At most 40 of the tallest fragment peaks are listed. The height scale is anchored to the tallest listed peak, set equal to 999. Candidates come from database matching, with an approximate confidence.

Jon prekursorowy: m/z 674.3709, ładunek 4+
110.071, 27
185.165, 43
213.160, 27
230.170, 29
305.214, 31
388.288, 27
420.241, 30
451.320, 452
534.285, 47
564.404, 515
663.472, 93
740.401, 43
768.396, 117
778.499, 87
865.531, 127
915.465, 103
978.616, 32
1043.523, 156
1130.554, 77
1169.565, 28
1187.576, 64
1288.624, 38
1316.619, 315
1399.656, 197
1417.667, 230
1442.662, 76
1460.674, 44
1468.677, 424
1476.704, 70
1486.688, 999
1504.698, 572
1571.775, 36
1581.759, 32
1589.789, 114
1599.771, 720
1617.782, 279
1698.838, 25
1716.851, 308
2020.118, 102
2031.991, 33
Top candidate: (+304.21)-DNPHFQSGETSIVISDVLK(+304.21) (confident)
Error: +0.9 ppm
Explained intensity: 89%
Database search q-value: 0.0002
Organism: Rattus norvegicus
Precursor neutral mass: 2693.454 Da
Residues the ladder does not order: P3-H4
Peak identities:
m/z 451.320: y1
m/z 564.404: y2
m/z 663.472: y3
m/z 778.499: y4
m/z 865.531: y5
m/z 978.616: y6
m/z 420.241: b1
m/z 534.285: b2
m/z 768.396: b4
m/z 915.465: b5
m/z 1043.523: b6
m/z 1130.554: b7
m/z 1187.576: b8
m/z 1316.619: b9
m/z 1417.667: b10
m/z 1504.698: b11
m/z 1617.782: b12
m/z 1716.851: b13
m/z 2031.991: b16
m/z 1169.565: b8-H2O
m/z 1399.656: b10-H2O
m/z 1486.688: b11-H2O
m/z 1599.771: b12-H2O
m/z 1698.838: b13-H2O
m/z 740.401: a4
m/z 1288.624: a9
m/z 1476.704: a11
m/z 1589.789: a12
m/z 185.165: IV-CO internal
m/z 213.160: IV internal
m/z 110.071: immonium H
m/z 305.214: whole tag

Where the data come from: The sample was prepared from Rattus norvegicus. The sample: material: hippocampus; time: young adult (8 weeks old at start); tmt mix: ethanol gavage and water gavage rats; fraction: 22. Protease for the digest: trypsin. MS/MS acquired on Q Exactive HF.